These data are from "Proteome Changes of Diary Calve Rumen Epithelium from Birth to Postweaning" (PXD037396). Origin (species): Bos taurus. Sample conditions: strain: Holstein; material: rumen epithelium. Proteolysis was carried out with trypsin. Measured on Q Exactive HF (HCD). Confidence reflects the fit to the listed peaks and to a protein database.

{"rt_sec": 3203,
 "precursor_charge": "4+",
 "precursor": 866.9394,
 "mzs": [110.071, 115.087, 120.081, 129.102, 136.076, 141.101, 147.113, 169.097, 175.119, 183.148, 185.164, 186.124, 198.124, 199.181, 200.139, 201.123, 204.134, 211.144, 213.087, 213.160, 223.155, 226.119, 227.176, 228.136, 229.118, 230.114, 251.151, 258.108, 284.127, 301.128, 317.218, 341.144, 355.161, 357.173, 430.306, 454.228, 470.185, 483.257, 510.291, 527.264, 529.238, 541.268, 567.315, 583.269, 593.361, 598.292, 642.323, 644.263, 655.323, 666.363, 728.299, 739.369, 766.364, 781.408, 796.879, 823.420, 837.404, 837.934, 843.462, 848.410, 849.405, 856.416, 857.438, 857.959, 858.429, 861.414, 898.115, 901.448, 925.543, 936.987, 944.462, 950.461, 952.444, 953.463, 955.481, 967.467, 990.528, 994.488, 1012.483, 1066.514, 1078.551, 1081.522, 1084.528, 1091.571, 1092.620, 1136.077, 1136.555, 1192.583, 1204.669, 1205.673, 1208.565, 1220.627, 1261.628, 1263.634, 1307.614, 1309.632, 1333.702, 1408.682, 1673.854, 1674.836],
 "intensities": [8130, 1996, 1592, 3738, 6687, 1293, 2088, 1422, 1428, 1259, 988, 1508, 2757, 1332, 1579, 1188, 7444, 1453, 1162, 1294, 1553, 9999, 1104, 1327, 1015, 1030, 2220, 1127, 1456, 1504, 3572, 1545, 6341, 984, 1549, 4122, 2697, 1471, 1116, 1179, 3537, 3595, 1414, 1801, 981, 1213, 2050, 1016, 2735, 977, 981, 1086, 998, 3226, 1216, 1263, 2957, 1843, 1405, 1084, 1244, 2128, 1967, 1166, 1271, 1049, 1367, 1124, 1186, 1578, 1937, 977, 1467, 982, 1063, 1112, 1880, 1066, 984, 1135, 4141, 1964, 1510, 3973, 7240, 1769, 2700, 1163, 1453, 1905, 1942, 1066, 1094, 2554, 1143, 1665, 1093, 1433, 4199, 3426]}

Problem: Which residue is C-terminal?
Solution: Lysine, written K.

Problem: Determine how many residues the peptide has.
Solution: A total of 30 residues.

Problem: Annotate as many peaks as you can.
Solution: 110.07 [imm(H)] | 120.08 [imm(F)] | 129.10 [y1-18] | 136.08 [imm(Y)] | 141.10 [internal PA-28] | 147.11 [y1] | 169.10 [internal PA] | 185.16 [internal VL-28] | 186.12 [y2-18] | 198.12 [a2] | 199.18 [internal LI-28] | 200.14 [internal AK] | 201.12 [internal EV-28] | 204.13 [y2] | 213.09 [internal DP] | 213.16 [internal VL] | 223.16 [internal HI-28] | 226.12 [b2] | 227.18 [internal LI] | 229.12 [internal EV] | 230.11 [internal QE-28] | 251.15 [internal HI] | 258.11 [internal QE] | 301.13 [internal YH] | 317.22 [y3] | 341.14 [internal PDQ] | 355.16 [b3] | 430.31 [y4] | 454.23 [b4] | 470.19 [internal PDQE] | 483.26 [internal PADAK] | 529.24 [internal DYHI] | 541.27 [b9(2+)] | 567.32 [b5] | 583.27 [internal PDQEI] | 593.36 [y5] | 655.32 [b11(2+)] | 739.37 [b13(2+)] | 781.41 [b7] | 796.88 [b14(2+)] | 843.46 [y7] | 936.99 [y16(2+)] | 944.46 [b8] | 990.53 [y8] | 994.49 [y17(2+)] | 1012.48 [b26(3+)] | 1066.51 [b19(2+)] | 1078.55 [y19(2+)] | 1081.52 [b9] | 1091.57 [y9] | 1136.08 [y20(2+)] | 1192.58 [y21(2+)] | 1204.67 [y10] | 1205.67 [y10 iso1] | 1309.63 [b11] | 1333.70 [y11] | 1673.85 [y14]

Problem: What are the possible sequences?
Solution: PQEVLVDYHIDPADAKPDQEITFSYYLIGK - 99%

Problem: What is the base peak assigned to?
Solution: The signal at m/z 226.119 is annotated b2: the first 2 residues (PQ), charge 1+.